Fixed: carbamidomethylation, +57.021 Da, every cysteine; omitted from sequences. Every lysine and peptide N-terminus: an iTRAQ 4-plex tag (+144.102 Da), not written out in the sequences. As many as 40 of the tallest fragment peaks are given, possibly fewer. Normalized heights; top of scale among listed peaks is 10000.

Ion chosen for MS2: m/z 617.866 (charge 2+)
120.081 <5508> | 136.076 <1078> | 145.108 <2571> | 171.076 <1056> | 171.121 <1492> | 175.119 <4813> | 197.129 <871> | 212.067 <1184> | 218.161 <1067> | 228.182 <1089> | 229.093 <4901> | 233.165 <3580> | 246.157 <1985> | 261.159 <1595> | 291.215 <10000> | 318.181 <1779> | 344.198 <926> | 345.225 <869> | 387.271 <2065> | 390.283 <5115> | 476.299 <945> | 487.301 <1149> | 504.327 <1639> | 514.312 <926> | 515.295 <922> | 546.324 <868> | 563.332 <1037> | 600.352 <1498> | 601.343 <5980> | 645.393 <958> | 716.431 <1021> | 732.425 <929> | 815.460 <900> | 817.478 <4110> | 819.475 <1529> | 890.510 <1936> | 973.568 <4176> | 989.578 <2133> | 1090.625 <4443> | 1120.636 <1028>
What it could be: {"TVAAELAIFR": "99%"}
Modified residues: only the fixed ones; Calculated mass: 1233.7203 Da; Backbone bonds with an ion: 5 of 9; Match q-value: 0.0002; Species: Mus musculus; Observed mass: 1233.717 Da
Ions assigned:
m/z 120.081: immonium F
m/z 145.108: tag ion
m/z 175.119: y1
m/z 218.161: a1
m/z 246.157: b1
m/z 345.225: b2
m/z 487.301: b4
m/z 819.475: y7
m/z 890.510: y8
m/z 989.578: y9

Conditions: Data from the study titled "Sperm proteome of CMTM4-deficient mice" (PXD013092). organism=Mus musculus. Recorded for this sample: material: sperm; itraq mix: Cmtm4 knockout and wild type. Digested with trypsin. The measurements were made on Q Exactive.